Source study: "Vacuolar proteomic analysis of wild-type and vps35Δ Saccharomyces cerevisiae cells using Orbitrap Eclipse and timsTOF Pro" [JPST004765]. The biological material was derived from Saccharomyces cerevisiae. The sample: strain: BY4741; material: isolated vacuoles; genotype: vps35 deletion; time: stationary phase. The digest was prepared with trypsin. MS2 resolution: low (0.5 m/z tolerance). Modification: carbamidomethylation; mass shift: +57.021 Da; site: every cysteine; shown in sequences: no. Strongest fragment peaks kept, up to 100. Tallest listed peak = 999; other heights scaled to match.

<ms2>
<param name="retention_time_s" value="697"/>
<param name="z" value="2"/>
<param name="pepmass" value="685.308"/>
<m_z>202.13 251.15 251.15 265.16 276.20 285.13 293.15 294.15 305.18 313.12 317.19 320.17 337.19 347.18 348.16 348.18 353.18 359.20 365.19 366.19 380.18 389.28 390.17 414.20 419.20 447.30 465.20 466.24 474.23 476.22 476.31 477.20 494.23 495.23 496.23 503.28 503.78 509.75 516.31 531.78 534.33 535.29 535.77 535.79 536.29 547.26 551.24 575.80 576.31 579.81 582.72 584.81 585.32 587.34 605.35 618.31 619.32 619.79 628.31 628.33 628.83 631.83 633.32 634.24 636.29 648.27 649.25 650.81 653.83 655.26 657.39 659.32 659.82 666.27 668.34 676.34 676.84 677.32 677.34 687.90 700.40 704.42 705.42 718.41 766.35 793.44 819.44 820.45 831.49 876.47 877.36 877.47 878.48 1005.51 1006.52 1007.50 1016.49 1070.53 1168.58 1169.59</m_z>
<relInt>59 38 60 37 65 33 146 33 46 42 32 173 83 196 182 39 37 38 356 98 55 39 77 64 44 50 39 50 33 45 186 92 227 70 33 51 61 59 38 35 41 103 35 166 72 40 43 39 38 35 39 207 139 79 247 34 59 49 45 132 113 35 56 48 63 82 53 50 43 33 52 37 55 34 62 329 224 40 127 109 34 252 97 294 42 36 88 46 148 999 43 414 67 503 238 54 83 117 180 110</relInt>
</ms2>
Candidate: NSYEGDVESIEK
Conf.: confident, 99%
Close rivals: none in contention
Modified residues: none
Formula: C57H88N14O25
Calculated monoisotopic mass: 1368.6045 Da
Share of listed intensity explained: 50%
Backbone bonds with an ion: 10 of 11
Taxon: Saccharomyces cerevisiae
Specificity: one end was not made by the enzyme
Residues the ladder does not order: E11-K12
Assignments: y2 (276.20); y3 (389.28); y4 (476.31); y5 (605.35); y6 (704.42); y7 (819.44); y8 (876.47); y9 (1005.51); y10 (1168.58); y10(2+) (584.81); y11(2+) (628.33); b2 (202.13); b3 (365.19); b4 (494.23); b5 (551.24); b6 (666.27); y5-H2O (587.34); b3-H2O (347.18); b6-H2O (648.27); a3 (337.19); a4 (466.24); prec-H2O(2+) (676.34); b3 M+1 (366.19); b4 M+1 (495.23); y6 M+1 (705.42); y7 M+1 (820.45); y9 M+1 (1006.52); y10 M+1 (1169.59)